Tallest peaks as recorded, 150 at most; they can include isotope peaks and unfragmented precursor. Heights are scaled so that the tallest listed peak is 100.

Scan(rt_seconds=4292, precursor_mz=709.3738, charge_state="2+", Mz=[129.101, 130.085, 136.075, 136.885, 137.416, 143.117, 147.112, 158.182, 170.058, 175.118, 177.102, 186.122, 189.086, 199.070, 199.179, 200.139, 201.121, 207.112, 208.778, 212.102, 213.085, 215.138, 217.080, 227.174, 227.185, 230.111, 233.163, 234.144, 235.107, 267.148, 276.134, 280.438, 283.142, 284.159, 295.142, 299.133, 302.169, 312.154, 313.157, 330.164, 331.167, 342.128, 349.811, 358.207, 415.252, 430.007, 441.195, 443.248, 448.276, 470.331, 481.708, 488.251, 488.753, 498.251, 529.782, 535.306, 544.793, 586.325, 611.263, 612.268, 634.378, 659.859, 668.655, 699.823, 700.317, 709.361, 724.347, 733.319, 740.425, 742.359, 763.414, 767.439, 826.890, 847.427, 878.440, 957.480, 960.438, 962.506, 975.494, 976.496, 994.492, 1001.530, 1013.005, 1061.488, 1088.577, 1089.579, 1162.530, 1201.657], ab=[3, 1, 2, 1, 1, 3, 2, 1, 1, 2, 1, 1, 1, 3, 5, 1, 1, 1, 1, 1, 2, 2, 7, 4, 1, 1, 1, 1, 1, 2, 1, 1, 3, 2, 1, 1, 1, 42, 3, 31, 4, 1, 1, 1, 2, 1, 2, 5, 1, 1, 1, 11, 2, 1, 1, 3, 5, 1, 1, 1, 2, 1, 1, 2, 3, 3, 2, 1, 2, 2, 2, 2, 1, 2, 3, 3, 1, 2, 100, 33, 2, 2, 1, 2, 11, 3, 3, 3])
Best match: DTLLPDEVSTLSK (prob. 99%)
PTMs: none
Theoretical neutral mass: 1416.7348 Da
Mass error: -1.2 ppm
Backbone bonds with an ion: 10 of 12
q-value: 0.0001
Protein's organism: Homo sapiens
Precursor neutral mass: 1416.733 Da
Stretches of unproven order: D1-T2, T10-L11
Fragment annotation: 975.49 (y9); 312.15 (b3-H2O); 976.50 (y9 isotope); 330.16 (b3); 488.25 (y9++); 1088.58 (y10); 217.08 (b2); 199.18 (LL-CO internal); 544.79 (y10++); 443.25 (b4); 227.17 (LL internal); 331.17 (b3 isotope); 1089.58 (y10 isotope); 129.10 (y1-H2O); 878.44 (y8); 199.07 (b2-H2O); 957.48 (y9-H2O); 535.31 (y5); 313.16 (b3-H2O isotope); 1201.66 (y11); 763.41 (y7); 147.11 (y1); 488.75 (y9++ isotope); 215.14 (TL internal); 213.09 (PD internal); 441.20 (PDEV internal); 415.25 (a4); 634.38 (y6); 189.09 (a2); 342.13 (PDE internal); 201.12 (LS internal); 448.28 (y4); 302.17 (a3); 130.09 (y1-NH3); 234.14 (y2)

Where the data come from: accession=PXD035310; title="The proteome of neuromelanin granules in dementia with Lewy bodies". The specimen is from Homo sapiens. Digested with trypsin. Mass spectrometer Orbitrap Fusion Lumos, fragmentation HCD.